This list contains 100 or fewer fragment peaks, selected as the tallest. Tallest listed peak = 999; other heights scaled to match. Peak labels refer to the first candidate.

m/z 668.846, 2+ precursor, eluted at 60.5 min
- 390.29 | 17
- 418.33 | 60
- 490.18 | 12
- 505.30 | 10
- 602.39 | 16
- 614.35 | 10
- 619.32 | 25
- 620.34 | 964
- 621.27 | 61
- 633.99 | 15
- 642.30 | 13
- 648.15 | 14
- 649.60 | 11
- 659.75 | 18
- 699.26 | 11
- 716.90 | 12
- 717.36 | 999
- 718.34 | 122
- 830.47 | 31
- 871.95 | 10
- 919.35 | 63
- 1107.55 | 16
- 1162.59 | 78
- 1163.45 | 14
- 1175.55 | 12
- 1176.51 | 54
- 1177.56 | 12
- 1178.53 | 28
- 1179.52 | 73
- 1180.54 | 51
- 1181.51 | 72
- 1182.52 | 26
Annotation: 390.29 [a_1] | 418.33 [b_1] | 620.34 [b_3 or y_5] | 717.36 [y_6] | 718.34 [y_6 13C] | 830.47 [b_5] | 919.35 [y_8] | 1162.59 [b_8] | 1163.45 [b_8 13C]
Sequence: [TMTpro]-ISDPLGC[Carbamidomethyl]DR (firm)
Formula: C49[13C]7H94N14[15N]2O19S; Monoisotopic mass: 1335.6777 Da; Matched intensity: 80%; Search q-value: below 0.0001; Source protein: Phenylalanine--tRNA ligase beta subunit (pheT, A0A291Q3X9); Residues: 216-224; Species: Streptomyces formicae; Observed mass: 1335.677 Da

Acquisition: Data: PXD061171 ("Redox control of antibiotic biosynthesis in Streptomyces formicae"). The sample derives from Streptomyces formicae. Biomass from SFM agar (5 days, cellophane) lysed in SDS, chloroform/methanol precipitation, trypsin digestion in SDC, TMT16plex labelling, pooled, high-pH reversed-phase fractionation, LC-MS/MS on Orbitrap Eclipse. Sample conditions: material: whole-cell biomass; medium: SFM agar; time: 5 days growth. Protein digestion was performed with trypsin. How were the spectra acquired? On Orbitrap Eclipse, using CID. Fragment m/z values are accurate only to about 0.5.